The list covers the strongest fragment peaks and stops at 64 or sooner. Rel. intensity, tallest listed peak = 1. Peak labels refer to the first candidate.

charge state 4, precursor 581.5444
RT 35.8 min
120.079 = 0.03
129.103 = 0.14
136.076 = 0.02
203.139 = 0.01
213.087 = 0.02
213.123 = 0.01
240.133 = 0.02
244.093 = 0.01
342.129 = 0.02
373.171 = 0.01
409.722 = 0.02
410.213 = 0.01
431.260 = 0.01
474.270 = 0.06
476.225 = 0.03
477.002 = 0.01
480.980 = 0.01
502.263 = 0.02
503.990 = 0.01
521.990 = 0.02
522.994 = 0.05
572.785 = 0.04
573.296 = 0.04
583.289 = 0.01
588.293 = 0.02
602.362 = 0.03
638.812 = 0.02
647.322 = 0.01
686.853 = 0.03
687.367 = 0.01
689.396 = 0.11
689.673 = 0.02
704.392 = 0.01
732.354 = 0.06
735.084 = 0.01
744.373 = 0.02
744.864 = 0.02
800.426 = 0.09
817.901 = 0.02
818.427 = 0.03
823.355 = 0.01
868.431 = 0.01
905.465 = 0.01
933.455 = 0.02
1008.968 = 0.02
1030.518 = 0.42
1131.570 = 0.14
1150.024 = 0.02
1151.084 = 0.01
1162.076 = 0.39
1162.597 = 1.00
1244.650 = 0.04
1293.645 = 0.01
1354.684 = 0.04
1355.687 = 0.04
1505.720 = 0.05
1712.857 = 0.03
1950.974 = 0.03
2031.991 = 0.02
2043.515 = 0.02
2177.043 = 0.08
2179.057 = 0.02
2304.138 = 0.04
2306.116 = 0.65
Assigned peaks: 474.270 -> y4, 602.362 -> y5 +K, 689.396 -> y6 +S, 818.427 -> y7 +E, 409.722 -> y7 2+, 933.455 -> y8 +D, 1030.518 -> y9 +P, 1131.570 -> y10 +T, 1244.650 -> y11 +L, 686.853 -> y12 2+ +Q, 744.373 -> y13 2+ +D, 817.901 -> y14 2+ +F, 868.431 -> y15 2+ +T, 1950.974 -> y17 +SK, 732.354 -> y19 3+ +ED, 373.171 -> b3 +KED, 588.293 -> b5 +SK, 476.225 -> b8 2+ +TFD, 1293.645 -> b11 +QLT, 647.322 -> b11 2+, 1505.720 -> b13 +PD, 800.426 -> y7-H2O, 1354.684 -> y12-H2O, 1355.687 -> y12-NH3, 2177.043 -> y19-H2O, 240.133 -> b2-H2O, 638.812 -> b11-NH3 2+, 1162.076 -> parent 2+, 342.129 -> PDE internal, 120.079 -> immonium F
Sequences that fit:
1) KEDSKTFDQLTPDESKERLG | 99%
Modified residues: none
Chemical formula: C98H159N27O38
Backbone bonds with an ion: 14 of 19
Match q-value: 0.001
Protein: Reticulocalbin-1 (RCN1, Q15293)
Location: 66-85
Order not shown by the fragments: E2-D3, S4-K5, E17-G20

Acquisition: Organism: Homo sapiens. Experimental condition: strain: SU-DIPG35; material: cultured cells; health: diffuse intrinsic pontine glioma; medium: tumor stem medium; extract: HLA-A2 peptide pull-down (BB7.2); method: Q Exactive Plus, nanoLC-MS/MS DDA. Prep note: protease digestion skipped.